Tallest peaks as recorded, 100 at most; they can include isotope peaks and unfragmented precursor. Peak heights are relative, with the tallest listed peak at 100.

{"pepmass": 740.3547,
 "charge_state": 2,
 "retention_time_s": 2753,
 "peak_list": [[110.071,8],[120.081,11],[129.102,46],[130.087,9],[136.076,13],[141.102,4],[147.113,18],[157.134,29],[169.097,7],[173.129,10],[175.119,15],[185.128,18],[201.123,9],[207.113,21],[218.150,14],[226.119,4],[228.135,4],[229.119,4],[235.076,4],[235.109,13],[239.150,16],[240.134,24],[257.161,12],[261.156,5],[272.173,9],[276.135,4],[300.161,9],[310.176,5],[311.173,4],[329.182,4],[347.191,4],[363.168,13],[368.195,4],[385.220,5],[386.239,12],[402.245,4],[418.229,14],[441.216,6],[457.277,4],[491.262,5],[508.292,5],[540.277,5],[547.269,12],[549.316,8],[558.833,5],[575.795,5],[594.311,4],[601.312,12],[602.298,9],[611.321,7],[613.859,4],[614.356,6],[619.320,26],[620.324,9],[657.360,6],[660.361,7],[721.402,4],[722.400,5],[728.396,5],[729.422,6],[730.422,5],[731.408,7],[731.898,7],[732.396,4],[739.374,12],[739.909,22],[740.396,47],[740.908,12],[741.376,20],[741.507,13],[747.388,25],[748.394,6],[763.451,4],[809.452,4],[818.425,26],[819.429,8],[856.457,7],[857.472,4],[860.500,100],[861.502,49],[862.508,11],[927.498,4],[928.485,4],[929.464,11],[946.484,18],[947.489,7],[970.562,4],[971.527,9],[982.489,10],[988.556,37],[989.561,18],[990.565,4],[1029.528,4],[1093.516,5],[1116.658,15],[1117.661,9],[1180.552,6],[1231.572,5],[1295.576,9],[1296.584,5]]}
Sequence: ALDSM(+15.99)QASLEAEAK (high)
Modifications: oxidation on M5
Formula: C60H102N16O25S
Calculated mass: 1478.6923 Da
Explained intensity: 28%
Bonds covered: 12 of 13
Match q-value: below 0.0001
Stretches of unproven order: A1-L2
Assigned peaks:
mz,ion
147.113,y1
218.150,y2
347.191,y3
418.229,y4
547.269,y5
660.361,y6
747.388,y7
818.425,y8
946.484,y9
1093.516,y10
1180.552,y11
1295.576,y12
185.128,b2
129.102,y1-H2O
130.087,y1-NH3
201.123,y2-NH3
329.182,y3-H2O
929.464,y9-NH3
1029.528,y10-CH4SO
1231.572,y12-CH4SO
157.134,a2
748.394,y7+i
819.429,y8+i
947.489,y9+i
1296.584,y12+i
Probable co-eluting peptide: SFQKQPTIFLNR, charge 2, m/z 739.91; its peaks: y1 175.119, b2 235.109, b3 363.168, y3 402.245, b4 491.262, y4 549.316, b5 619.320, y6 763.451, y7 860.500, y8 988.556, y9 1116.658

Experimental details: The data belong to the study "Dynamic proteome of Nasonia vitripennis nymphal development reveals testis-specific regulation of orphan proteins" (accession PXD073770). Biological source: Nasonia vitripennis. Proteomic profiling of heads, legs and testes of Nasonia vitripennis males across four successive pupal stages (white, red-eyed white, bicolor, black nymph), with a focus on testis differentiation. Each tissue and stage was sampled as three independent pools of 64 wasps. Proteins were subjected to digestion with trypsin. Which instrument? Q Exactive HF.